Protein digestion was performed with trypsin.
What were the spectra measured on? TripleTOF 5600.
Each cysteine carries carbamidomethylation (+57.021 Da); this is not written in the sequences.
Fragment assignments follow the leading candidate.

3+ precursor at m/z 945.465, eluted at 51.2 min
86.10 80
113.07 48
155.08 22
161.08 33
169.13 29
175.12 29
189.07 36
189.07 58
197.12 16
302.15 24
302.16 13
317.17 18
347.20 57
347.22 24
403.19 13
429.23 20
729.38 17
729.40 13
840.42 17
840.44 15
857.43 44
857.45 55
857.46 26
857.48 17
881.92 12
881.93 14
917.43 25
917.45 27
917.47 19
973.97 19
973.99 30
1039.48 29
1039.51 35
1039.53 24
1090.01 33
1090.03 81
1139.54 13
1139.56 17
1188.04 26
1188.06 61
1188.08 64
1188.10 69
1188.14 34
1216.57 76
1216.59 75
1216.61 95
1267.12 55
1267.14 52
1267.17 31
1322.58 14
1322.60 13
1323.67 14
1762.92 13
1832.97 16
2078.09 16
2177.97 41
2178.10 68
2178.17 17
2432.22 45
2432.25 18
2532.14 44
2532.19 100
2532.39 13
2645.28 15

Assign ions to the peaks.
[(86.10, "immonium L/I"), (161.08, "a2"), (175.12, "y1"), (189.07, "b2"), (302.15, "b3"), (347.20, "y3"), (403.19, "b4"), (429.23, "y8^2"), (729.38, "y7"), (840.42, "y8-17"), (857.45, "y8"), (881.93, "y15^2"), (917.45, "y16^2"), (973.99, "y17^2"), (1039.51, "y18^2"), (1090.03, "y19^2"), (1139.56, "y20^2"), (1188.10, "y21^2"), (1216.61, "y22^2"), (1267.12, "y23^2"), (1323.67, "y24^2"), (2432.22, "y22")]

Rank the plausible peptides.
GMLTGPVTMLAWSFVRDDQPLGDTAR (99%)

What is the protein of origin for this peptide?
5-methyltetrahydropteroyltriglutamate--homocysteine methyltransferase (metE, A0ABN8VG45), residues 565 to 590.